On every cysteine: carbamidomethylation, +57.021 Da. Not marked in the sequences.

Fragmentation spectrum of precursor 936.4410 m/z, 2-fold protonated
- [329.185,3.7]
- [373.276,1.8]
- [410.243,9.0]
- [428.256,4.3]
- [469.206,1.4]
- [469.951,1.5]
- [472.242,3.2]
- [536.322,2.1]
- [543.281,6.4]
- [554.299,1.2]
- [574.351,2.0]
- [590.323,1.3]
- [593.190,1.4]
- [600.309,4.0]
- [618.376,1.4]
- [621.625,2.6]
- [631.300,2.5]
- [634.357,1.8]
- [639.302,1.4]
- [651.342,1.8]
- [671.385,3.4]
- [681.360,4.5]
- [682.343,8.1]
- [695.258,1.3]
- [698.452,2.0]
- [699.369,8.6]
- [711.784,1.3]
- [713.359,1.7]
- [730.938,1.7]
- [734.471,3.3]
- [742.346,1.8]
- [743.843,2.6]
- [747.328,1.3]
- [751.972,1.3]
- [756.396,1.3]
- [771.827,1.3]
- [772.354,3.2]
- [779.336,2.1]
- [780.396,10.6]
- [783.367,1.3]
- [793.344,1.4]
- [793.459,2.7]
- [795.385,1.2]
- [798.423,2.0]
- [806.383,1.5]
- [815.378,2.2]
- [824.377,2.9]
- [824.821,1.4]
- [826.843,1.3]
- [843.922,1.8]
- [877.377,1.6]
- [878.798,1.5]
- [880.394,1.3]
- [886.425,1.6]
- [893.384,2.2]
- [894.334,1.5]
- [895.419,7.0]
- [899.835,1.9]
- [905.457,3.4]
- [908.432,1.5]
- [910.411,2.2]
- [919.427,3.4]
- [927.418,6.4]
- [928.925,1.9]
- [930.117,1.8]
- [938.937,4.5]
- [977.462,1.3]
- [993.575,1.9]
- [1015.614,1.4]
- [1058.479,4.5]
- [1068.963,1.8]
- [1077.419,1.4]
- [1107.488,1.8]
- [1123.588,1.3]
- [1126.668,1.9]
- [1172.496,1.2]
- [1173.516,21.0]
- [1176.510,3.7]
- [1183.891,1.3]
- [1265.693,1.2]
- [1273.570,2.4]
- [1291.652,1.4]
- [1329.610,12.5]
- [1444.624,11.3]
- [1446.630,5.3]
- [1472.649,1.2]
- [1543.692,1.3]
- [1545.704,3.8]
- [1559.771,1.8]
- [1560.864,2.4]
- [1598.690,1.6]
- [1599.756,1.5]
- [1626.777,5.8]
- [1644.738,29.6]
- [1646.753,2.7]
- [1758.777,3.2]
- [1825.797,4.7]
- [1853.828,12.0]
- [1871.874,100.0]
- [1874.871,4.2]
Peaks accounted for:
| m/z | ion |
|---|---|
| 1871.874 | p+ |
| 1644.738 | y14+ |
| 1173.516 | y9+ |
| 1329.610 | y11+ |
| 1444.624 | y12+ |
| 780.396 | y6+ |
| 410.243 | b4-H2O+ |
| 699.369 | b7+ |
| 682.343 | b7-NH3+ |
| 895.419 | y7+ |
| 927.418 | p-H2O++ |
| 543.281 | b5+ |
| 1058.479 | y8+ |
| 681.360 | b7-H2O+ |
| 428.256 | b4+ |
| 600.309 | b6+ |
| 329.185 | b3+ |
| 772.354 | y13++ |
| 536.322 | y4+ |
| 651.342 | y5+ |
| 1598.690 | b14+ |
| 977.462 | b9+ |
| 1543.692 | y13+ |
Candidate: NITVDGVDYDEDYVVR (high, 99%)
Modified residues: none | Elemental formula: C81H122N20O31 | Theoretical neutral mass: 1870.8585 Da | Mass error: +4.8 ppm | Explained intensity: 61% | Observed mass: 1870.867 Da

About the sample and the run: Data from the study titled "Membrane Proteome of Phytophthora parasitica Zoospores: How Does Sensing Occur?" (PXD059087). The biological material was derived from Phytophthora nicotianae. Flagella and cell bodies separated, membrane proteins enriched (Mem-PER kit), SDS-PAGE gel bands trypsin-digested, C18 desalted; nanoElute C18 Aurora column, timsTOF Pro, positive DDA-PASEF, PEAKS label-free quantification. Conditions of this sample: material: zoospore flagella membrane fraction; time: zoospore stage; medium: V8 liquid medium, then 2% water agar for 7 days, zoospores released in water; extract: membrane-enriched (Mem-PER), SDS-PAGE gel band in-gel tryptic digest. Digestion enzyme: trypsin. The measurements were made on timsTOF Pro.